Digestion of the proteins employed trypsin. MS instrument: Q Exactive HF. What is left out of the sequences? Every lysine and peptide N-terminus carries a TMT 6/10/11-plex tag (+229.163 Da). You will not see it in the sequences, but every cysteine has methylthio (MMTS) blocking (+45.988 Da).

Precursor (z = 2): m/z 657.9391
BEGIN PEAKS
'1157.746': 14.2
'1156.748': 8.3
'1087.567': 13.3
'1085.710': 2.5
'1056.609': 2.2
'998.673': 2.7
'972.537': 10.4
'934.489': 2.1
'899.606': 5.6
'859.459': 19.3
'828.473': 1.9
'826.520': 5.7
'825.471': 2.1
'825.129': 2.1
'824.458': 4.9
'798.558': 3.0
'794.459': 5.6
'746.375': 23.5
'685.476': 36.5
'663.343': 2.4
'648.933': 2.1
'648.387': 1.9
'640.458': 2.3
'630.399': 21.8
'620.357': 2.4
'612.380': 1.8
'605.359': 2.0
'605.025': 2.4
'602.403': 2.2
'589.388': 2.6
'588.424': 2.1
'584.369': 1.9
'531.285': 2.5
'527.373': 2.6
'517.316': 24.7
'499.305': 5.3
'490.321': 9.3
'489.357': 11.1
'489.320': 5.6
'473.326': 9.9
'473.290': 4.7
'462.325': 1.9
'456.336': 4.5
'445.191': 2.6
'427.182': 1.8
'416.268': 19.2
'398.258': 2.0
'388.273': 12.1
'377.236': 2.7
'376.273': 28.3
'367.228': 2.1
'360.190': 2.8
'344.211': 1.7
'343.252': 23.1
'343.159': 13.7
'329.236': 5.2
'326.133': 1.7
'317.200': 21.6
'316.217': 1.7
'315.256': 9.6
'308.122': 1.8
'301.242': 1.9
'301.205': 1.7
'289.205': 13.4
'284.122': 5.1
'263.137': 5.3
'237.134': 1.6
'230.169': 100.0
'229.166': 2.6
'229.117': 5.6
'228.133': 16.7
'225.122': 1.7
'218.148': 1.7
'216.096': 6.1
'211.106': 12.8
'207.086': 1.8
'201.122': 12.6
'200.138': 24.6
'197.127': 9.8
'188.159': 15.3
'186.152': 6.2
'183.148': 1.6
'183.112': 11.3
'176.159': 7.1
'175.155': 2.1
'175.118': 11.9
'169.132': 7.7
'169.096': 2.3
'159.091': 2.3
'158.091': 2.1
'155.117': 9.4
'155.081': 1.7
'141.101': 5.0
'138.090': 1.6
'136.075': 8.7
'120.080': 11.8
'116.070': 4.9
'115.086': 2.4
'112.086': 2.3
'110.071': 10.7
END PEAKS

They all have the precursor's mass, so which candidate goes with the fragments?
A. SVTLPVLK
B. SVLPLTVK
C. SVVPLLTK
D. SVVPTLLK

It's A: SVTLPVLK.

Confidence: secure
Interpreted peaks:
  230.169 whole tag
  289.205 a1
  317.200 b1
  376.273 y1
  388.273 a2
  398.258 b2-18
  416.268 b2
  489.320 a3
  489.357 y2
  499.305 b3-18
  517.316 b3
  588.424 y3
  602.403 a4
  630.399 b4
  648.933 precursor-18^2
  685.476 y4
  798.558 y5
  826.520 b6
  899.606 y6
  998.673 y7